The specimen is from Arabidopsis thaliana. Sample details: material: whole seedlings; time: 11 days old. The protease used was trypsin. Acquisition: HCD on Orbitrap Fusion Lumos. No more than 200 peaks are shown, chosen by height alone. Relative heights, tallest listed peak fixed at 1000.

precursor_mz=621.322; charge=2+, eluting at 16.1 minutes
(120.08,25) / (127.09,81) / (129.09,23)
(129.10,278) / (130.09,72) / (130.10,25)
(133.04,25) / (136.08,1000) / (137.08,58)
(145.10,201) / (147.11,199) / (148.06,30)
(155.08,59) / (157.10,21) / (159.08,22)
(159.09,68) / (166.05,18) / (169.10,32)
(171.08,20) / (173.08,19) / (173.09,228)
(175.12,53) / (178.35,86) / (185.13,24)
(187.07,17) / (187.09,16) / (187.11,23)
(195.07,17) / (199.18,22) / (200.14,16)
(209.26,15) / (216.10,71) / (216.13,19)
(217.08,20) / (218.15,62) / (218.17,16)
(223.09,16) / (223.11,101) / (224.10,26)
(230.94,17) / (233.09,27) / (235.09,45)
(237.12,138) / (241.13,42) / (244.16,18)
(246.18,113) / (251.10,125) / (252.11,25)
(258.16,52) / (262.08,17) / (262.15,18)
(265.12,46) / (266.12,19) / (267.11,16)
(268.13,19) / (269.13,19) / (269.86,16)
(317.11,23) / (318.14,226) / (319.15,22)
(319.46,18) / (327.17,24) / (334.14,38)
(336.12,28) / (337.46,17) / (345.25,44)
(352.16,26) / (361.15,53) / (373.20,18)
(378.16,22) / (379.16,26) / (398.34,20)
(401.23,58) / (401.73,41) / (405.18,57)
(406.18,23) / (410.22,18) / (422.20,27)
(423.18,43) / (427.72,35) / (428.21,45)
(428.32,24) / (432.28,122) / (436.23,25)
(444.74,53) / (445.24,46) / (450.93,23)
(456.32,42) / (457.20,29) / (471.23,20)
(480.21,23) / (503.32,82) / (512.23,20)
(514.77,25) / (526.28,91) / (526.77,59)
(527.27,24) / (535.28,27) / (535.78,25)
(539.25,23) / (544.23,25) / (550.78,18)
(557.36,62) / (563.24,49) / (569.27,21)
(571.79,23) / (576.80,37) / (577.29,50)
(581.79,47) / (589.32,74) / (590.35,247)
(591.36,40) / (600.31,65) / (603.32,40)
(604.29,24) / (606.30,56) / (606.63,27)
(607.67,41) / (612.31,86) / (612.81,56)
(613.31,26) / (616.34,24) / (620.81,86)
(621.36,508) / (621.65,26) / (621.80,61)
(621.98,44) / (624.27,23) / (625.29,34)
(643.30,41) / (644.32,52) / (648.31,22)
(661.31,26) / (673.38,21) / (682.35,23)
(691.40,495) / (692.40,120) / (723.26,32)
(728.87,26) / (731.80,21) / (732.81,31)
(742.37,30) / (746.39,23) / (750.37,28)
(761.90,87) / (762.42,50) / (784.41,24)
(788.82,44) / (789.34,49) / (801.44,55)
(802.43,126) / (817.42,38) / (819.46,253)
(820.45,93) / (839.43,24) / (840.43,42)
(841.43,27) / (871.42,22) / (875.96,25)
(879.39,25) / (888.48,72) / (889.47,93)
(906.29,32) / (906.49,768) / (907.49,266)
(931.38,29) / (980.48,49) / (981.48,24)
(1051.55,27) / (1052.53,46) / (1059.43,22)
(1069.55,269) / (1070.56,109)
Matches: {"ATYSQTSASVVK": "confident"}
Mods: none
Formula: C53H88N14O20
Theoretical neutral mass: 1240.6299 Da
Matched intensity: 64%
Bonds covered: 10 of 11
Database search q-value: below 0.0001
From protein: Pre-rRNA-processing protein TSR2 (At5g27990, A0A5S9YA62)
Position in protein: 117-128
Protein's organism: Arabidopsis thaliana
Precursor neutral mass: 1240.629 Da
Peak labels: 129.10 (y1-18) | 130.09 (y1-17) | 130.10 (y1-18+i) | 136.08 (Imm-Y) | 137.08 (Imm-Y+i) | 145.10 (a2) | 147.11 (y1) | 155.08 (b2-18) | 159.08 (internal SA) | 173.09 (b2) | 216.10 (internal SQ) | 223.11 (internal YS-28) | 233.09 (internal YS-18) | 237.12 (internal TY-28) | 246.18 (y2) | 251.10 (internal YS) | 252.11 (internal YS+i) | 265.12 (internal TY) | 266.12 (internal TY+i) | 318.14 (b3-18) | 319.15 (b3-18+i) | 345.25 (y3) | 361.15 (internal YSQ-18) | 379.16 (internal YSQ) | 401.23 (y8-18^2) | 401.73 (y8-18^2+i) | 405.18 (b4-18) | 406.18 (b4-18+i) | 432.28 (y4) | 444.74 (y9-18^2) | 480.21 (internal TYSQ) | 503.32 (y5) | 526.28 (y10-18^2) | 526.77 (y10-17^2) | 527.27 (y10-17^2+i) | 535.28 (y10^2) | 535.78 (y10^2+i) | 576.80 (y11-18^2) | 577.29 (y11-17^2) | 590.35 (y6) | 591.36 (y6+i) | 612.31 (precursor-18^2) | 612.81 (precursor-18^2+i) | 691.40 (y7) | 692.40 (y7+i) | 801.44 (y8-18) | 802.43 (y8-17) | 819.46 (y8) | 820.45 (y8+i) | 879.39 (b9-18) | 888.48 (y9-18) | 889.47 (y9-17) | 906.49 (y9) | 907.49 (y9+i) | 1051.55 (y10-18) | 1052.53 (y10-17) | 1069.55 (y10) | 1070.56 (y10+i)